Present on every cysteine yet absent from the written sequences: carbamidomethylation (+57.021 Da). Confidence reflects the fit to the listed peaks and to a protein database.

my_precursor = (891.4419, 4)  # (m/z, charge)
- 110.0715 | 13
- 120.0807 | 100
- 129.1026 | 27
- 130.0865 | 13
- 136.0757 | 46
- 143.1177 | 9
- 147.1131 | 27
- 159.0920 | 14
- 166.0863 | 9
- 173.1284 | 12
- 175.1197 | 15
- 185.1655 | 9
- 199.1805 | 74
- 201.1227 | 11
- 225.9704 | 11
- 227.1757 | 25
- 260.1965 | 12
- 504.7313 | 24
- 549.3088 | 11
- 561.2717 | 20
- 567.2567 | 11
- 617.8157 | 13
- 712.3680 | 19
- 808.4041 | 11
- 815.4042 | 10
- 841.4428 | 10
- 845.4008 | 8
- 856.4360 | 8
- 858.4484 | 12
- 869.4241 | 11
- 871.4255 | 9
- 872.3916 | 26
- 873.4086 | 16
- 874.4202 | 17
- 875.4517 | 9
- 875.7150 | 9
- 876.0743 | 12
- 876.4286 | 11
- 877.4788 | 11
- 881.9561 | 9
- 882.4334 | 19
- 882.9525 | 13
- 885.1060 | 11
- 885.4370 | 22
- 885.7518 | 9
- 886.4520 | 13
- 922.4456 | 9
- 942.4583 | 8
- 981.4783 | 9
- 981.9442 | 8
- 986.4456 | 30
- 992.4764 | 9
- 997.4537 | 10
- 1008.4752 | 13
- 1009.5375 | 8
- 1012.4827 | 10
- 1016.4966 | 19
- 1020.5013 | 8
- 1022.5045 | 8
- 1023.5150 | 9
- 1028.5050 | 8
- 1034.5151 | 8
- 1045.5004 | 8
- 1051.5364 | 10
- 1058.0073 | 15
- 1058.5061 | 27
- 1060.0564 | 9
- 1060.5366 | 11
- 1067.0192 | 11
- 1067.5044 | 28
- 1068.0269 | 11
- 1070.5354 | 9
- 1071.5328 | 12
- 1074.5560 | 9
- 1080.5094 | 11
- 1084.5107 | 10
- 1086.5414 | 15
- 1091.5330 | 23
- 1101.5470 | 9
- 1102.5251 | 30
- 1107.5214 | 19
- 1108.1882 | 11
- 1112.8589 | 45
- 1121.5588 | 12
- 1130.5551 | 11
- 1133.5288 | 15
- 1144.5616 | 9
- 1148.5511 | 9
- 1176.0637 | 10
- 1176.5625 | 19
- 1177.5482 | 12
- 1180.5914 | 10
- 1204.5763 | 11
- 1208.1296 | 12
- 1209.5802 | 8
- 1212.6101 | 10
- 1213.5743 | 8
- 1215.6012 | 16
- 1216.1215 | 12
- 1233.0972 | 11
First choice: LIPPFHQASNELLLM(ox)VDHDATAFNCYM(ox)AALK
Certainty: 0.90
Other contenders: none close
Mods: oxidation on M15 and oxidation on M27
Formula: C159H244N40O47S3
Calculated monoisotopic mass: 3561.7095 Da
Error: +8.1 ppm
Backbone bonds with an ion: 10 of 30
Order not shown by the fragments: P4-E11, L12-A22, M27-A29
Fragment matches:
110.0715  immonium H
120.0807  immonium F
129.1026  y1-H2O+
130.0865  y1-NH3+
136.0757  immonium Y
147.1131  y1+
199.1805  a2+
227.1757  b2+
260.1965  y2+
549.3088  y5+
567.2567  y9++
617.8157  b11++
712.3680  y6+
808.4041  y7-CH4SO+
872.3916  y7+
922.4456  y8-CH4SO+
986.4456  y8+
1080.5094  y28+++
1112.8589  y29+++
1133.5288  y9+
1215.6012  b22++

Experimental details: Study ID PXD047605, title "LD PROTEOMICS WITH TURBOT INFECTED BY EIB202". The sample material stems from Scophthalmus maximus. Sample details: material: liver lipid droplets; time: 48 hours post-injection; treatment: PBS injection (control). Proteins were digested with trypsin. Data were collected with HCD fragmentation on Q Exactive HF.